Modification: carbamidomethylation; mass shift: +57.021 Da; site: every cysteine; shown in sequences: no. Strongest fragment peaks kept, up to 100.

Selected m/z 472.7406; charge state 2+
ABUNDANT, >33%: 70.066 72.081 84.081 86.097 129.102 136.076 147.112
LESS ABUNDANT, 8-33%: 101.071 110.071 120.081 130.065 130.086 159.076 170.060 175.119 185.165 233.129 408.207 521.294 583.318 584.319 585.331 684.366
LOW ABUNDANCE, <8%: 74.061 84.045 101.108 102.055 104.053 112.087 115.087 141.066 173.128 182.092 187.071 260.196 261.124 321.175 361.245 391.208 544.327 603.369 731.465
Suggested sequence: YPYLSSSK
Confidence in the match: near certain, 99%
Monoisotopic mass: 943.4651 Da; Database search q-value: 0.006; From protein: Chitooligosaccharide deacetylase (SAMN04488557_2353, A0A1I7NIS2); Location: 163-170; Measured neutral mass: 943.467 Da; Residues whose order the peaks leave open: none
Matched peaks:
m/z 70.07: P immonium
m/z 84.08: K-NH3 immonium
m/z 86.10: L/I immonium
m/z 101.11: K immonium
m/z 129.10: y(1)-H2O+
m/z 130.09: y(1)-NH3+
m/z 136.08: Y immonium
m/z 147.11: y(1)+
m/z 233.13: a(2)+
m/z 261.12: b(2)+
m/z 321.18: y(3)+
m/z 391.21: y(7)++
m/z 408.21: y(4)+
m/z 521.29: y(5)+
m/z 684.37: y(6)+

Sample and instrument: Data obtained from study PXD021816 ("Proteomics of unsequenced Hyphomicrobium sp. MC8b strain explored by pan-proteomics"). The analysed material came from Hyphomicrobium sp. MC8b. Sample conditions: strain: MC8b; material: cells; medium: mineral minimal medium; time: exponential phase; genome: PRJEB40967. The digest was prepared with trypsin. Instrument | Q Exactive HF.